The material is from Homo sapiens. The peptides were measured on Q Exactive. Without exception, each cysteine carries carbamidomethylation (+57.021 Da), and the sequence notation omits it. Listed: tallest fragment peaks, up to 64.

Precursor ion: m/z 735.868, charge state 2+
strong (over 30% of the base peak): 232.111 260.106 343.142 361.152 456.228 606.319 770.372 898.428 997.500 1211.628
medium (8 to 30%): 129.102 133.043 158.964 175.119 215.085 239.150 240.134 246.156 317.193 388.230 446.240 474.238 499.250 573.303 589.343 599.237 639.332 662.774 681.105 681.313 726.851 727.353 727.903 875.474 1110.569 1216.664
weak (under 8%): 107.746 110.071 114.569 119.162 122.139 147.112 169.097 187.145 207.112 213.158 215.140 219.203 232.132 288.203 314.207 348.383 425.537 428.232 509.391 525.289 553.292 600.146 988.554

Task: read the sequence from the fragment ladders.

The precursor ion at m/z 735.868 carries charge 2+, so its neutral mass is 1469.721 Da.

y series | from C-terminus | start H2O + H+ (19.018):
y1 175.119: +156.101 = R
y2 246.156: +71.037 = A
y3 317.193: +71.037 = A
y4 388.230: +71.037 = A
y5 525.289: +137.059 = H
y6 639.332: +114.043 = N
y7 770.372: +131.040 = M
y8 898.428: +128.056 = Q
y9 997.500: +99.072 = V
y11 1211.628: +214.128 = maybe L/I + T; order not shown
Delta mass, final y ion to intact peptide (MH+): 259.10 = maybe C(+57.02) + V, or M + Q; order not shown

b series read N-terminus first; origin at a proton (1.007):
b2 260.106: +259.099 = maybe C(+57.02) + V, or M + Q; order not shown
b3 361.152: +101.046 = T
b4 474.238: +113.086 = L/I
b5 573.303: +99.065 = V

These steps get as far as {259.099}TLVQMNHAAAR, leaving the gaps open. L is written for L/I.

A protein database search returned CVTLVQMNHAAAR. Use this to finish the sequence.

Gap 259.099 -> C(cam)V (259.099)
Total: 1469.723 Da calculated, 1469.721 Da from the precursor.

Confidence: secure, 99%
Fragment matches: H immonium = 110.07, a1 = 133.04, y1 = 175.12, int(TL-CO) = 187.15, int(LV) = 213.16, int(TL) = 215.14, a2 = 232.11, y2 = 246.16, b2 = 260.11, int(VTL) = 314.21, y3 = 317.19, b3-H2O = 343.14, b3 = 361.15, y4 = 388.23, a4 = 446.24, b4-H2O = 456.23, b4 = 474.24, y9++ = 499.25, y5 = 525.29, b5 = 573.30, y11++ = 606.32, y6 = 639.33, p-NH3++ = 727.35, y7 = 770.37, y8 = 898.43, y9 = 997.50, y11 = 1211.63